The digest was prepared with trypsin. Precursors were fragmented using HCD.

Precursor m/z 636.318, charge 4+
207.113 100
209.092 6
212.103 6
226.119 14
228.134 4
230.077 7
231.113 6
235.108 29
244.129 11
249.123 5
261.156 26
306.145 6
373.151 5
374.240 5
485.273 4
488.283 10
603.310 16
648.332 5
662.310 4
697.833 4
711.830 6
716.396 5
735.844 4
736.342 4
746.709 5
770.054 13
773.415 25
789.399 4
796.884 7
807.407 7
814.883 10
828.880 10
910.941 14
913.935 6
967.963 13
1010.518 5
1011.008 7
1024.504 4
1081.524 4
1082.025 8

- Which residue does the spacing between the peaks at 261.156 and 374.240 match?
  The gap is 113.084, which matches leucine or isoleucine (L/I), residue mass 113.084.

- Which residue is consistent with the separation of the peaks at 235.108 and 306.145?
  A residue mass of 71.037, that of alanine (A), matches the observed gap of 71.037.

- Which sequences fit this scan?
  1. AYAAGFGDRREEFWLGLDNLNK (confidence 0.99)

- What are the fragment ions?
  {"207.113": "a2", "235.108": "b2", "261.156": "y2", "773.415": "y7", "603.310": "y5", "770.054": "y20³⁺", "244.129": "y2-NH3", "488.283": "y4", "828.880": "b14²⁺", "230.077": "int. DN", "306.145": "b3", "913.935": "b16²⁺", "716.396": "y6", "374.240": "y3", "736.342": "b13²⁺ isotope", "735.844": "b13²⁺", "228.134": "int. NL", "662.310": "b12²⁺"}